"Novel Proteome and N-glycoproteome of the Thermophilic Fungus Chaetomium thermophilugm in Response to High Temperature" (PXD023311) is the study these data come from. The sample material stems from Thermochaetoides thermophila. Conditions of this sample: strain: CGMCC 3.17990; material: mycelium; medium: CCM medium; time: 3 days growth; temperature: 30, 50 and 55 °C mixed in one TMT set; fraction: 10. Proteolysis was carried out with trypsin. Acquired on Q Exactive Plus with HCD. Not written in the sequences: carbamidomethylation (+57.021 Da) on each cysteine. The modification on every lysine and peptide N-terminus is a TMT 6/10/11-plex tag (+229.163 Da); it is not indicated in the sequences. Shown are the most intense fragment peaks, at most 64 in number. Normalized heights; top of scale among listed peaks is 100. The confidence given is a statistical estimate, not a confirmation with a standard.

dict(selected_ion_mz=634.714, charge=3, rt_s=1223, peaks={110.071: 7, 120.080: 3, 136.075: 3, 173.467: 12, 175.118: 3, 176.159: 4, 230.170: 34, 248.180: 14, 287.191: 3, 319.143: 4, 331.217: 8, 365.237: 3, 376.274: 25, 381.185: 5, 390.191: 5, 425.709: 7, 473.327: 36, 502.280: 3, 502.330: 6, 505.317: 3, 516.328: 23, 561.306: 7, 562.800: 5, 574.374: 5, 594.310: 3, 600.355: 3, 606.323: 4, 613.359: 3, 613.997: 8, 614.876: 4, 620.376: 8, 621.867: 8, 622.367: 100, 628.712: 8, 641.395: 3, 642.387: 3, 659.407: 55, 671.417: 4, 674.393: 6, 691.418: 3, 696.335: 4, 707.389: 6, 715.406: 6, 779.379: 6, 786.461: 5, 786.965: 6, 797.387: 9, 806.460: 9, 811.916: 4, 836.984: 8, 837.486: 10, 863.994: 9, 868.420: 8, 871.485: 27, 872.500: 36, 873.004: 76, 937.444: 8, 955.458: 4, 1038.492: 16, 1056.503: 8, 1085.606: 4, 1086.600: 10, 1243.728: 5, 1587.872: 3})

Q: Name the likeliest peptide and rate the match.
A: TTELKPDWPK
ID confidence: 0.99

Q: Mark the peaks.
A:
- 230.170: whole tag
- 331.217: b_1
- 376.274: y_1
- 473.327: y_2
- 516.328: b_5++
- 561.306: b_3
- 613.359: b_7-H2O++
- 614.876: y_6++
- 622.367: b_7++
- 628.712: precursor-H2O+++
- 641.395: y_3-H2O
- 659.407: y_3
- 671.417: y_7++
- 674.393: b_4
- 715.406: b_8++
- 786.461: y_9++
- 786.965: y_9++ M+1
- 871.485: y_5
- 1243.728: b_7

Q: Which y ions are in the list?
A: y1, y2, y3, y5, y6, y7 and y9.

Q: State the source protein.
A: Putative heat shock protein (CTHT_0055270, G0SBY8, Chaetomium thermophilum), residues 64 to 73.

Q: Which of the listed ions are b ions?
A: b1, b3, b4, b5, b7 and b8.